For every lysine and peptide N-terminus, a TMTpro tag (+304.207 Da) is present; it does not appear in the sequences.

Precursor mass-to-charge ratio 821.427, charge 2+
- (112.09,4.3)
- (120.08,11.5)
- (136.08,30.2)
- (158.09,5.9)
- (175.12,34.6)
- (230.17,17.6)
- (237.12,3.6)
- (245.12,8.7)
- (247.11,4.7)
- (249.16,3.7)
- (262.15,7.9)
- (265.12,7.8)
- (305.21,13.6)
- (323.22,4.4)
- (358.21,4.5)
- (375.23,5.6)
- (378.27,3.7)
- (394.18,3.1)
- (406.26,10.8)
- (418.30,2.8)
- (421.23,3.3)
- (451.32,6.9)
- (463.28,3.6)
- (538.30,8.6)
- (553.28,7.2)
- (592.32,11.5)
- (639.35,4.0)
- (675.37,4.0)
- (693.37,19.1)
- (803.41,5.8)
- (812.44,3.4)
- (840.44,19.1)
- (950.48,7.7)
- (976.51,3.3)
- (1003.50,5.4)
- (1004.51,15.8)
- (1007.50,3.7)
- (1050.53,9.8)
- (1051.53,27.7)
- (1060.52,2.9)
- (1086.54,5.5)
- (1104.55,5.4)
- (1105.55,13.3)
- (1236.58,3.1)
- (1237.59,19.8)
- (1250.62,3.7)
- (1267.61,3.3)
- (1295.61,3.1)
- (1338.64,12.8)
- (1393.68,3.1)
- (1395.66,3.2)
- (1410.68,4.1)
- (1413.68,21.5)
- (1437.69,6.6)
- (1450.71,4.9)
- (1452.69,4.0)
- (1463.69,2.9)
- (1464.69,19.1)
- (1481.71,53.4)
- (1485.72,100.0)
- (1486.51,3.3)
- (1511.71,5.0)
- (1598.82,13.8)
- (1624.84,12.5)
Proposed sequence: TGETFYTYLSR (confidence 99%)
Modifications: only the fixed ones | Monoisotopic mass: 1640.8371 Da | Matched intensity: 35% | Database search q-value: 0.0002 | Order not shown by the fragments: none
Annotated peaks: 175.12 -> y(1); 262.15 -> y(2); 375.23 -> y(3); 538.30 -> y(4); 639.35 -> y(5); 1050.53 -> y(8); 1236.58 -> y(10); 406.26 -> b(1); 463.28 -> b(2); 592.32 -> b(3); 693.37 -> b(4); 840.44 -> b(5); 1003.50 -> b(6); 1104.55 -> b(7); 1267.61 -> b(8); 158.09 -> y(1)-17; 245.12 -> y(2)-17; 358.21 -> y(3)-17; 675.37 -> b(4)-18; 1086.54 -> b(7)-18; 378.27 -> a(1); 112.09 -> Imm-R-17; 120.08 -> Imm-F; 136.08 -> Imm-Y; 305.21 -> tag ion

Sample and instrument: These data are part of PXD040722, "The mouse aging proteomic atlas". The specimen is from Mus musculus. Experimental condition: strain: C57BL/6J; genotype: wild type; mixed in run: ages 6, 15, 24 and 30 months. The digest was prepared with trypsin. The measurements were made on Orbitrap Fusion Lumos.